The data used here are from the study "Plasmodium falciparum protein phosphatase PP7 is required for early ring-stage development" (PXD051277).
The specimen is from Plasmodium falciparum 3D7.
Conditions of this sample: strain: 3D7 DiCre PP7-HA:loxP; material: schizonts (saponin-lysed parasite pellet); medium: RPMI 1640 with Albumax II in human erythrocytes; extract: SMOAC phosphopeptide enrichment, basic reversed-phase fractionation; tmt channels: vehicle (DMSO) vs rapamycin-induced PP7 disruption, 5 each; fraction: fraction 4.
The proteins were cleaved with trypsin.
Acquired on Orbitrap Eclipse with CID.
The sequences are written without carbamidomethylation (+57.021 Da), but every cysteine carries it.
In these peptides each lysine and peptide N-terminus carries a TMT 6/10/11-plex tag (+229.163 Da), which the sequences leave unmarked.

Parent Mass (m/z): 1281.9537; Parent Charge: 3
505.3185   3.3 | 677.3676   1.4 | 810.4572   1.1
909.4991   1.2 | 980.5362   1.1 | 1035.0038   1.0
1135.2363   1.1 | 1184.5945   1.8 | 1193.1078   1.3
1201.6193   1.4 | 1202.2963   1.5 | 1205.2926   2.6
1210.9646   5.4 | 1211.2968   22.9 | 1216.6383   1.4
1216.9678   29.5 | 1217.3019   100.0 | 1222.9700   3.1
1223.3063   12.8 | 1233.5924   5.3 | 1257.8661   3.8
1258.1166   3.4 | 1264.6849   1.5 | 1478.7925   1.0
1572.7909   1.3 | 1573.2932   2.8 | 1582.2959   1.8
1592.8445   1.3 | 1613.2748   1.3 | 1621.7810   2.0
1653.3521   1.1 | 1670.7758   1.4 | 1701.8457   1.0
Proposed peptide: DVITNHAGNINVNS[Phospho]ENGS[Phospho]NVEIKEGDEK
Probability: 60%
Interpreted peaks:
| m/z | ion |
|---|---|
| 505.3185 | y2 |
| 677.3676 | y4 |
| 909.4991 | b6 |
| 980.5362 | b7 |
| 1035.0038 | y14-NH3++ |
| 1264.6849 | b10 |